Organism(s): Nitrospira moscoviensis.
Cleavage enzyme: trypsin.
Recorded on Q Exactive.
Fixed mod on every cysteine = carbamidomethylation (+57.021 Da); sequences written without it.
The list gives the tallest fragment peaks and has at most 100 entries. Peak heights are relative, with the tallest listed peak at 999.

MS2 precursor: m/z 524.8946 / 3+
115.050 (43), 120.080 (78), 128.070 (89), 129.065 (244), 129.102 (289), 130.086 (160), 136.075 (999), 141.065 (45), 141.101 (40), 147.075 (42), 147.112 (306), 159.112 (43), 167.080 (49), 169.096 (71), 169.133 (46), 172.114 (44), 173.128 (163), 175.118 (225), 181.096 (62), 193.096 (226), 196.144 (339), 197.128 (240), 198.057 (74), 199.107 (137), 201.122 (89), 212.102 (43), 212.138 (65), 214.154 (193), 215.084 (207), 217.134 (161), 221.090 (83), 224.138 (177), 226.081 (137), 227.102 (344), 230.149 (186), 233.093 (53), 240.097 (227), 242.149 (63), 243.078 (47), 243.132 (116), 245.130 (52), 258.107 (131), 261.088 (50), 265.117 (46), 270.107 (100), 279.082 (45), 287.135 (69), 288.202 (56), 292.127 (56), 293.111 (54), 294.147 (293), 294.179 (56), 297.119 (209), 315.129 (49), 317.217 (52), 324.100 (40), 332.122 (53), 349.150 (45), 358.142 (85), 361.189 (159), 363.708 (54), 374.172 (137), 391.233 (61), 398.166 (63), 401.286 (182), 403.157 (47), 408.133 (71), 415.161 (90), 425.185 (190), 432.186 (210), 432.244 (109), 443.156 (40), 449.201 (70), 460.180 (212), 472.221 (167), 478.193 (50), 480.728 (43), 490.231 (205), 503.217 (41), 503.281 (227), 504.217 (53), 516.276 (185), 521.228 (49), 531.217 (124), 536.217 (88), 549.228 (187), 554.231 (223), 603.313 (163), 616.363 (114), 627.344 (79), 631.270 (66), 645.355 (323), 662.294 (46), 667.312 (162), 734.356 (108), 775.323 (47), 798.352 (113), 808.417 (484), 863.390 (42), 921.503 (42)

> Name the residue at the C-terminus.
Lysine (K).

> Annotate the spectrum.
ion	m/z
y1-H2O	129.102
y1-NH3	130.086
immonium Y	136.075
y1	147.112
y2-CH4SO	230.149
b2-H2O	240.097
b2	258.107
a3	287.135
internal-GYA	292.127
y2	294.147
b3-H2O	297.119
b3	315.129
internal-QGY	349.150
internal-PEM	358.142
y3-CH4SO	361.189
internal-EMI	374.172
y3	425.185
b4-H2O	460.180
b4	478.193
y4-CH4SO	490.231
internal-EMIE	503.217
y8-NH3++	504.217
b5-H2O	531.217
y4-H2O	536.217
b5	549.228
y4	554.231
y5-CH4SO	603.313
y5	667.312
y6-CH4SO	734.356
b7	775.323
y6	798.352

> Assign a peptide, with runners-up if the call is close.
EQGYAPEMIEMM[+15.9949]K
Chance of being right: 0.95
Likely interfering peptide: QLYEDLIR/2 at m/z 525.28, with y1 175.118, b2 242.149, y2 288.202, y3 401.286, y5 645.355, y6 808.417, y7 921.503